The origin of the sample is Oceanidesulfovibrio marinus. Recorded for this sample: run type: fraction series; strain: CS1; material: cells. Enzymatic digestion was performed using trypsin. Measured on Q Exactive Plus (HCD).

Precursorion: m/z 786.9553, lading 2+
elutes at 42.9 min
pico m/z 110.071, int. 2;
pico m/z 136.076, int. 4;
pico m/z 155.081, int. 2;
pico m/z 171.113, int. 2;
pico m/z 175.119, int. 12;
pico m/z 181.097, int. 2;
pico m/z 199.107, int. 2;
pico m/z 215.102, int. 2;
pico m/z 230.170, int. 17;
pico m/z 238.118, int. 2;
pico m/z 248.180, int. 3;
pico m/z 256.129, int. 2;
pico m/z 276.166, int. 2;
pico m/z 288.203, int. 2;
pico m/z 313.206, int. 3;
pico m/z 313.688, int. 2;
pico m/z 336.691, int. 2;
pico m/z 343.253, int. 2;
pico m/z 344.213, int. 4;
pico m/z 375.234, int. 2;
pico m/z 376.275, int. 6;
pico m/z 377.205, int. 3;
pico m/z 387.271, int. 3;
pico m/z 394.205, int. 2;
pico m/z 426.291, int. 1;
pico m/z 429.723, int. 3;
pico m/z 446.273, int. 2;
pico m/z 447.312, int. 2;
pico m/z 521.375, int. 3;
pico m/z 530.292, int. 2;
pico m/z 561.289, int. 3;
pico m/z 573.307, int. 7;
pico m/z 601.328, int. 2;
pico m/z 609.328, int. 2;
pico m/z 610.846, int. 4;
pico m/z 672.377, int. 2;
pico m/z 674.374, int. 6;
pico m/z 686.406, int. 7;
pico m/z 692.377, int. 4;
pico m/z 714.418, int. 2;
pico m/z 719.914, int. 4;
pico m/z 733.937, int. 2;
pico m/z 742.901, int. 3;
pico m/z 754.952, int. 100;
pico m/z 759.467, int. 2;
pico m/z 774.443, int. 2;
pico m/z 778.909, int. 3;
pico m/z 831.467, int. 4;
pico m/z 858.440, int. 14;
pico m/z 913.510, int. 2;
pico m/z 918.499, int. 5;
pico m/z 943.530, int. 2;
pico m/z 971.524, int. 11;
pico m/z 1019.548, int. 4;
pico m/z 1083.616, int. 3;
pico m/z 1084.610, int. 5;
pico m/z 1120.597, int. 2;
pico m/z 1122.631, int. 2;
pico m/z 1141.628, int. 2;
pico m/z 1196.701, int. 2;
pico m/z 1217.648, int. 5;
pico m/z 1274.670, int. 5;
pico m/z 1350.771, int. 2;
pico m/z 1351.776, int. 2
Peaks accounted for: {"y1 +R": 175.119, "y3 +LV": 387.271, "y8": 913.510, "y10 +GI": 1083.616, "y11 +L": 1196.701, "b1 +[TMT6plex]-M[Oxidation]": 377.205, "b5": 774.443, "b2-64": 426.291, "b9-64": 1122.631, "precursor-64(2+)": 754.952, "intact tag": 230.170}
Possible peptides: {"[TMT6plex]-M[Oxidation]LGINSPVELVR": 0.90}
Matched intensity: 46%
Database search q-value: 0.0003
Organism: Oceanidesulfovibrio marinus
Observed mass: 1571.896 Da